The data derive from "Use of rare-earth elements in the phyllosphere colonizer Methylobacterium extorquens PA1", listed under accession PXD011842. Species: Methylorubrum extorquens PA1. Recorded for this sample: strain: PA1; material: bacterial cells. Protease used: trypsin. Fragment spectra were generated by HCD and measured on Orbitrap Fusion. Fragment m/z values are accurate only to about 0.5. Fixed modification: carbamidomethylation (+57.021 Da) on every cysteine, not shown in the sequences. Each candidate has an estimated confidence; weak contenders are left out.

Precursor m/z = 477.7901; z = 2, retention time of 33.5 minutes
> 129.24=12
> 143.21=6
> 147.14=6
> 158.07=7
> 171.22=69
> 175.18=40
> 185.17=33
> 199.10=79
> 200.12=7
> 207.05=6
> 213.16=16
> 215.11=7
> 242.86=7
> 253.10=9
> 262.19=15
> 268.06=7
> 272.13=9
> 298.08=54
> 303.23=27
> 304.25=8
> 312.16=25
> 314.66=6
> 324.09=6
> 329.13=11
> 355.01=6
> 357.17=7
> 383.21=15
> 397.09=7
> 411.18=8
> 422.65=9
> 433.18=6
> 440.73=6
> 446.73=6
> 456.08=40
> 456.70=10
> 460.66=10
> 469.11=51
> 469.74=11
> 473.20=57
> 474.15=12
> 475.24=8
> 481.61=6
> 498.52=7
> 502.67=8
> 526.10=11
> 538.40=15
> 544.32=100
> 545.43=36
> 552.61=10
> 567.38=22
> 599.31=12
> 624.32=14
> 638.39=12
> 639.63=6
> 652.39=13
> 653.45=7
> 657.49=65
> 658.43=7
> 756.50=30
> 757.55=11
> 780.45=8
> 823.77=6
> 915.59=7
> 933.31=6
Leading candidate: VVVLAGSPGR
ID confidence: 0.99
Lower-ranked matches: none in contention
Calculated monoisotopic mass: 953.5658 Da
Explained intensity: 60%
Bonds covered: 6 of 9
Neutral mass: 953.566 Da
Residues the ladder does not order: G6-S7, P8-G9
Peak labels: y1-NH3+ (158.07), a2+ (171.22), y1+ (175.18), b2+ (199.10), y2-NH3+ (215.11), b3+ (298.08), y3-NH3+ (312.16), y3+ (329.13), a4+ (383.21), b4+ (411.18), p-H2O++ (469.11), y5+ (473.20), y5+ isotope (474.15), y6+ (544.32), y6+ isotope (545.43), y7+ (657.49), y7+ isotope (658.43), y8+ (756.50), y8+ isotope (757.55), b9+ (780.45)